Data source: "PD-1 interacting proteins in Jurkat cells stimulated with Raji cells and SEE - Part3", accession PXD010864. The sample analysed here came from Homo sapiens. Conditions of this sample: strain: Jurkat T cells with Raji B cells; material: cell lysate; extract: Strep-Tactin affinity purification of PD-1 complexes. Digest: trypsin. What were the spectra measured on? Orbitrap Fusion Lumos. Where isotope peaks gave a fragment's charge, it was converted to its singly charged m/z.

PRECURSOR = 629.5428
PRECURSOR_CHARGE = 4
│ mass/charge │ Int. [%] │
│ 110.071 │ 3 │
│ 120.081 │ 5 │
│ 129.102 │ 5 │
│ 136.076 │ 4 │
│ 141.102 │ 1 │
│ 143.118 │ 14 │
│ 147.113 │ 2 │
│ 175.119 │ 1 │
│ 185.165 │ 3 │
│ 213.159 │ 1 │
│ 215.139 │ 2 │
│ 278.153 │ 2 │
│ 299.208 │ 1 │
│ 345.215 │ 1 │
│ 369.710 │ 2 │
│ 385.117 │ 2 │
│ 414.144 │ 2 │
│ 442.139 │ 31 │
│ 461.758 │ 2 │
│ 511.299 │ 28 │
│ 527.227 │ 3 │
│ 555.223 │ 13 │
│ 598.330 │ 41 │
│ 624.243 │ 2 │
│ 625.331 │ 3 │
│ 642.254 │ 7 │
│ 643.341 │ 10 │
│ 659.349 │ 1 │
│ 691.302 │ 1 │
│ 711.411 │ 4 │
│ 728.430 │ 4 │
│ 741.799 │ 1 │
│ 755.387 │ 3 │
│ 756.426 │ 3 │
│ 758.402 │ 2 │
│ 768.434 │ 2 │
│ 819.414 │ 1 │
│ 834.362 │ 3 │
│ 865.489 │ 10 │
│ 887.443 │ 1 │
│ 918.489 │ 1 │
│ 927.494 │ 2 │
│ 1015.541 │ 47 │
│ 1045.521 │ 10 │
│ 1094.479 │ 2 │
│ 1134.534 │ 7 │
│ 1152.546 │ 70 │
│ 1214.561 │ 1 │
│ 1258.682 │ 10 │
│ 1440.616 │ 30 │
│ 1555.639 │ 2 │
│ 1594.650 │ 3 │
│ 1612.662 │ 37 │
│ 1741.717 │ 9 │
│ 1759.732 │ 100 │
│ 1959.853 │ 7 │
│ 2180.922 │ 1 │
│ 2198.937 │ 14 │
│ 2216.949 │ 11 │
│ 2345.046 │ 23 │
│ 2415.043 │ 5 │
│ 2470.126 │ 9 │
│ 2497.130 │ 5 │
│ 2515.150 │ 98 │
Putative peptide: LK(cam)EQSIFGDHRDEEEETHMK
Reliability: tentative, 45%
Could also be: (cam)-LKEQSIFGDHRDEEEETHMK [tentative, 40%]
Measured neutral mass: 2514.142 Da
Explained peaks (best match):
110.071,imm H
120.081,imm F
129.102,y1-H2O
141.102,b2-H2O++
147.113,y1
278.153,y2
299.208,b2
369.710,b6-H2O++
625.331,b5-H2O
643.341,b5
728.430,a6
756.426,b6
1440.616,y11
1555.639,y12
1594.650,y13-H2O
1612.662,y13
1741.717,y14-H2O
1759.732,y14
1959.853,y16
2198.937,y18-H2O
2216.949,y18
2515.150,p